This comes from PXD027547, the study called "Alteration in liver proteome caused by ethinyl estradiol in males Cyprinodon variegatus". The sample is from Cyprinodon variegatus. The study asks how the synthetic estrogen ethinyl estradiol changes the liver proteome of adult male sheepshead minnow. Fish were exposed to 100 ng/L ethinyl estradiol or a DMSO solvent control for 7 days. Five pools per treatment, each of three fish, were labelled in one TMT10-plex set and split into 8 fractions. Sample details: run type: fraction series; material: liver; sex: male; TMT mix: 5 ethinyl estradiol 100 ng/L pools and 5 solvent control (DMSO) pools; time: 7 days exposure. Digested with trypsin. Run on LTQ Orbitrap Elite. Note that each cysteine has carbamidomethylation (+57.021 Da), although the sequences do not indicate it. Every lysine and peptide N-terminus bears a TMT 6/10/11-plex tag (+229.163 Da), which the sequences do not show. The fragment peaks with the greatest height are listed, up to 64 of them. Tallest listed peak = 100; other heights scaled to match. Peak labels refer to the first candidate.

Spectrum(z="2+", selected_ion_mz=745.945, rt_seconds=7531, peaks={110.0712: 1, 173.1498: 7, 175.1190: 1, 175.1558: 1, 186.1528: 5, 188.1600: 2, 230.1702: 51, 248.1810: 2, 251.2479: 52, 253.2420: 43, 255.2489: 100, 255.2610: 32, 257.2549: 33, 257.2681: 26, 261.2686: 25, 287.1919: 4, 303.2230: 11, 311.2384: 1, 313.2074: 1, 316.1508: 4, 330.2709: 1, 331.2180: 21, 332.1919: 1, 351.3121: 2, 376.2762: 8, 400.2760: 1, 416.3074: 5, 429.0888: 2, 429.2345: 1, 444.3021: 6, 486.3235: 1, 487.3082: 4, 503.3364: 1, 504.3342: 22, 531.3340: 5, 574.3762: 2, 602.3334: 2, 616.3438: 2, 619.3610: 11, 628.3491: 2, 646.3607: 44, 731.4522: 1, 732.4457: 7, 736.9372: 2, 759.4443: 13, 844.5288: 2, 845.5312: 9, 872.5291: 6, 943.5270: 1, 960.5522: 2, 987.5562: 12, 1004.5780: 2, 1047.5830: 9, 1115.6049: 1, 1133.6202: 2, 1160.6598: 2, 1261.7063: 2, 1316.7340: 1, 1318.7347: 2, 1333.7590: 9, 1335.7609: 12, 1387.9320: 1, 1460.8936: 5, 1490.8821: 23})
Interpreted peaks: 376.2762 y1, 504.3342 y2, 619.3610 y3, 732.4457 y4, 845.5312 y5, 960.5522 y6, 1047.5830 y7, 331.2180 b1, 444.3021 b2, 531.3340 b3, 646.3607 b4, 759.4443 b5, 872.5291 b6, 987.5562 b7, 1115.6049 b8, 486.3235 y2-H2O, 487.3082 y2-NH3, 602.3334 y3-NH3, 943.5270 y6-NH3, 628.3491 b4-H2O, 303.2230 a1, 416.3074 a2, 503.3364 a3, 731.4522 a5, 844.5288 a6, 736.9372 parent-H2O 2+, 1490.8821 parent, 316.1508 int(ISD), 429.2345 int(ISDL), 230.1702 cleaved tag
Assignment: TISDLIDQK
Estimated confidence: almost certain
Could also be: none close
Chemical formula: C60[13C]8H117N13[15N]2O21
Cleavages seen: 8 of 8
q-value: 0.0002
From protein: Eukaryotic translation initiation factor 3 subunit L (EIF3L, A0A3Q2C6V5)
Location: 57-65
Organism: Cyprinodon variegatus
Measured neutral mass: 1489.875 Da
Stretches of unproven order: none